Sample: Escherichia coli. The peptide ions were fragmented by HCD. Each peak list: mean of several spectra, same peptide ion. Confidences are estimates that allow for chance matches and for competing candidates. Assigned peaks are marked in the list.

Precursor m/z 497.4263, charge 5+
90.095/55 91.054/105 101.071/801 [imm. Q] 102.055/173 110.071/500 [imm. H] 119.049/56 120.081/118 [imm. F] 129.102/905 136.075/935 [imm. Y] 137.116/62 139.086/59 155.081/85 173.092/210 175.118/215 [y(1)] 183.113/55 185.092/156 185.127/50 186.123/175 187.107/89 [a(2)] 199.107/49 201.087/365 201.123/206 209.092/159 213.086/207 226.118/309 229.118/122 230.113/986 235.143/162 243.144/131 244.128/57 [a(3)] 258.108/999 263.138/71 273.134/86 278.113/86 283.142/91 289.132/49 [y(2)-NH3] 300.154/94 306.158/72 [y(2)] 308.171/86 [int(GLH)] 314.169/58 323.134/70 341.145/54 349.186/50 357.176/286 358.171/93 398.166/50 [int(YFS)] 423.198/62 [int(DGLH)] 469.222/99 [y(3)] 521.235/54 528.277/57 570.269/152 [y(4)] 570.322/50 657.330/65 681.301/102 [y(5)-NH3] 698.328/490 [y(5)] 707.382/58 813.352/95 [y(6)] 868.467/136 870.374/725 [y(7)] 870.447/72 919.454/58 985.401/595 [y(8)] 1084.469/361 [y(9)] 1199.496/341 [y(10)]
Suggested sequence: VDGLHYFSDNK[Label:13C(6)15N(2)]DVDGDQTYMR
Assignment confidence: 0.99
Cleavages seen: 10 of 20 | Order taken from the database: V1-K11